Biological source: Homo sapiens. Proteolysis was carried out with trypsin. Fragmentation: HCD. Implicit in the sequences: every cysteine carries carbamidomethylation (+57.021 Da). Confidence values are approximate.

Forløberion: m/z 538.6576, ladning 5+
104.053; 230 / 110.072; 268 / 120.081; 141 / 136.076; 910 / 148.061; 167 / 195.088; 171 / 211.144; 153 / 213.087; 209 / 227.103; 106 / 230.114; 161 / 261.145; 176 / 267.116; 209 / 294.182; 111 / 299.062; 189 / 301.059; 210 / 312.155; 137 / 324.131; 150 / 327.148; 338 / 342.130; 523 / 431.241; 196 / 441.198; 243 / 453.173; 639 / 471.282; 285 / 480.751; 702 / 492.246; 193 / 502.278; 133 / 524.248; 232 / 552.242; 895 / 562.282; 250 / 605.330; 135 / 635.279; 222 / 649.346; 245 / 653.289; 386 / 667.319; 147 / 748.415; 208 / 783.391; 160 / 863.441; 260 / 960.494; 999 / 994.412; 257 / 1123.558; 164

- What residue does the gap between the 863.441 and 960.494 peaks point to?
  Gap of 97.053 observed, consistent with residue mass 97.053 for proline (P).

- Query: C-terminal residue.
  The residue is lysine (K).

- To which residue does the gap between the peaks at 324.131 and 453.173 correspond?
  The separation is 129.042, consistent with glutamate (E) at residue mass 129.043.

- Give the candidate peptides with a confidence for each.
  HGEEVTPEDVLSAAMYPDVFAHFK
Probability correct: 99%
Lower-ranked matches: n/a

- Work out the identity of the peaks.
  {"imm M": 104.053, "imm H": 110.072, "imm F": 120.081, "imm Y": 136.076, "b2": 195.088, "int(PD)": 213.087, "int(PE)": 227.103, "int(SAA)": 230.114, "y2": 294.182, "int(PDV)": 312.155, "b3": 324.131, "b6(2+)": 327.148, "int(PED)": 342.130, "y3": 431.241, "int(PEDV)": 441.198, "b4": 453.173, "y8(2+)": 480.751, "y4": 502.278, "a5": 524.248, "b5": 552.242, "y9(2+)": 562.282, "b6-H2O": 635.279, "y5": 649.346, "b6": 653.289, "int(PDVFAH)": 667.319, "y6": 748.415, "y7": 863.441, "y8": 960.494, "b9": 994.412, "y9": 1123.558}

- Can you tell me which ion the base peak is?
  m/z 960.494 is labelled y8, which refers to the last 8 residues (PDVFAHFK), charge 1+.